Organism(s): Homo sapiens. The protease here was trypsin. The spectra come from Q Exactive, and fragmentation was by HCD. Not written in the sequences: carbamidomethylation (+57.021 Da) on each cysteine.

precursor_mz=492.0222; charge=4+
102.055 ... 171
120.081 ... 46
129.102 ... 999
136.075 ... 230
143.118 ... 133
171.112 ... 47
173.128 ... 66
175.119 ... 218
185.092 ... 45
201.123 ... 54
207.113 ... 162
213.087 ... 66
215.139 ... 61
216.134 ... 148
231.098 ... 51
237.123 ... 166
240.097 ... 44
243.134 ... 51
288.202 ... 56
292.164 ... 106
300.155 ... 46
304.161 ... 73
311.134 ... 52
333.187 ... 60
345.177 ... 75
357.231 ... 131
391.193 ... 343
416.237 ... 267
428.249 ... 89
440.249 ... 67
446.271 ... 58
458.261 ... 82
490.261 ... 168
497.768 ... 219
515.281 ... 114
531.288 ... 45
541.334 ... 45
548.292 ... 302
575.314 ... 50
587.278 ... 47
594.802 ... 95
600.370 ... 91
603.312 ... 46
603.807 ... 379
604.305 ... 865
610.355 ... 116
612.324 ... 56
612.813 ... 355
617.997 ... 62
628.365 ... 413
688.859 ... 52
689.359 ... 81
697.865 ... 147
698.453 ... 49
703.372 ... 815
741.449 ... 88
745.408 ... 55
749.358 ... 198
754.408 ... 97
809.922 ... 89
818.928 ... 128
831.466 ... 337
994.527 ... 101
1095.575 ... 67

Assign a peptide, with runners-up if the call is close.
LSKELGIETYKVNVSER
Confidence: 99%

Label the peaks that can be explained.
102.055 [E immonium]; 136.075 [Y immonium]; 143.118 [internal-LG-CO]; 171.112 [internal-LG]; 173.128 [a2]; 175.119 [y1]; 201.123 [b2]; 213.087 [internal-ET-H2O]; 215.139 [internal-EL-CO]; 216.134 [internal-SK]; 231.098 [internal-ET]; 237.123 [y4-NH3++]; 243.134 [internal-EL]; 292.164 [internal-YK]; 300.155 [internal-ELG]; 304.161 [y2]; 345.177 [internal-SKE]; 391.193 [y3]; 416.237 [y7++]; 428.249 [internal-KELG]; 440.249 [b4-H2O]; 458.261 [b4]; 490.261 [y4]; 497.768 [y8++]; 548.292 [y9++]; 587.278 [y5-NH3]; 600.370 [a6]; 603.807 [y10-H2O++]; 604.305 [y5]; 610.355 [b6-H2O]; 612.813 [y10++]; 617.997 [y16+++]; 628.365 [b6]; 688.859 [y12-H2O++]; 689.359 [y12-NH3++]; 697.865 [y12++]; 703.372 [y6]; 741.449 [b7]; 745.408 [y13-H2O++]; 754.408 [y13++]; 809.922 [y14-H2O++]; 818.928 [y14++]; 831.466 [y7]; 994.527 [y8]; 1095.575 [y9]

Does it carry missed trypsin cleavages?
The enzyme failed to cut after K3 and K11, giving a count of 2.

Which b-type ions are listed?
b2, b4, b6 and b7.

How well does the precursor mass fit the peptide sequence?
The theoretical m/z is 492.0217, which gives an error of +0.9 ppm.

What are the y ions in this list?
y1, y2, y3, y4, y5, y6, y7, y8, y9, y10, y12, y13, y14 and y16.